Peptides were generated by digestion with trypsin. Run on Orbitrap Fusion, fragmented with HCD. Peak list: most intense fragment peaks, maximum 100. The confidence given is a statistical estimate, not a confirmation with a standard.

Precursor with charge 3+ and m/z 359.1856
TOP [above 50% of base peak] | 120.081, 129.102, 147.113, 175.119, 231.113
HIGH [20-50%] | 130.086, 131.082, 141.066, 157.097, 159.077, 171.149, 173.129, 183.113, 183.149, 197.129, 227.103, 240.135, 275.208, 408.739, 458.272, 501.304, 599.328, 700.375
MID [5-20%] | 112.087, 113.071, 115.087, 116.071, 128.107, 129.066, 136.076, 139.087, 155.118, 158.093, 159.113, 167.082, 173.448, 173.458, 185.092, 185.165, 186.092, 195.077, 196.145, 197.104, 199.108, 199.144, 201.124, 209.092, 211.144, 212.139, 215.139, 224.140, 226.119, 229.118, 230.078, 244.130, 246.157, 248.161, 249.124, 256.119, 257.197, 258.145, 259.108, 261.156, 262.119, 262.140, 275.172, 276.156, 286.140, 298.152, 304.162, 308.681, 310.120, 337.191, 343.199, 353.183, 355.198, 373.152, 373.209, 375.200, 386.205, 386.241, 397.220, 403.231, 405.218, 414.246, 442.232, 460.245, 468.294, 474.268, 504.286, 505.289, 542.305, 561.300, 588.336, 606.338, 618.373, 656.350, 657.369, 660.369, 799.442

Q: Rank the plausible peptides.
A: EFNPSPEKK, confident, 99%

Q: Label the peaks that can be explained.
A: 147.113 is y1 | 275.208 is y2 | 501.304 is y4 | 588.336 is y5 | 343.199 is y6^2 | 129.102 is y1-H2O | 130.086 is y1-NH3 | 257.197 is y2-H2O | 386.241 is y3-H2O | 259.108 is b2-H2O | 373.152 is b3-H2O | 249.124 is a2 | 353.183 is precursor-H2O^3 | 337.191 is int. PEK-H2O | 355.198 is int. PEK | 442.232 is int. SPEK | 120.081 is immonium F

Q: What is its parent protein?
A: Glucosamine-6-phosphate deaminase (nagB, Q8REG1), residues 25 to 33.

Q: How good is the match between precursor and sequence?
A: Error +0.4 ppm vs. calculated m/z 359.1855.

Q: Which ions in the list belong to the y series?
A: y1, y2, y4, y5 and y6.